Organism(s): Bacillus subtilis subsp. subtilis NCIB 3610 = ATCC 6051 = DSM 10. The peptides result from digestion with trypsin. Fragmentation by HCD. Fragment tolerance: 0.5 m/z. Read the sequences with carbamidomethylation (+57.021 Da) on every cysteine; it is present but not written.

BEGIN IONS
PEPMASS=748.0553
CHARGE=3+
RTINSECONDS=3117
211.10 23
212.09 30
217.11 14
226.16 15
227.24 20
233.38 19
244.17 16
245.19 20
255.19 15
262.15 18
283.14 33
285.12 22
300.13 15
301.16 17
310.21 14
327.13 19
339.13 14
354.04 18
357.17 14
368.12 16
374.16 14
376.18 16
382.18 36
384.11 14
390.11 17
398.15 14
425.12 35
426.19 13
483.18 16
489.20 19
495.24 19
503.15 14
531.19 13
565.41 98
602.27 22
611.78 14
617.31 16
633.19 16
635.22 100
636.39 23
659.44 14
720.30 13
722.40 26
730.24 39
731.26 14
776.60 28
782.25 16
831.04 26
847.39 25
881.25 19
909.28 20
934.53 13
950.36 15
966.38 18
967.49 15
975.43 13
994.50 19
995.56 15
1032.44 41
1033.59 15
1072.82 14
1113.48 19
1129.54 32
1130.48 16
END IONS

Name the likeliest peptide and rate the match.
EKVEM(ox)IFGYPGGAVLPIYDK
Match probability: 0.99

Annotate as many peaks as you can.
262.15 -> y2+; 339.13 -> b3-H2O+; 357.17 -> b3+; 425.12 -> y3+; 426.19 -> y3+ isotope; 565.41 -> y11++; 633.19 -> b5+; 635.22 -> y5+; 636.39 -> y5+ isotope; 847.39 -> y7+; 950.36 -> b8+; 975.43 -> y9+; 1032.44 -> y10+; 1033.59 -> y10+ isotope; 1113.48 -> b9+; 1129.54 -> y11+; 1130.48 -> y11+ isotope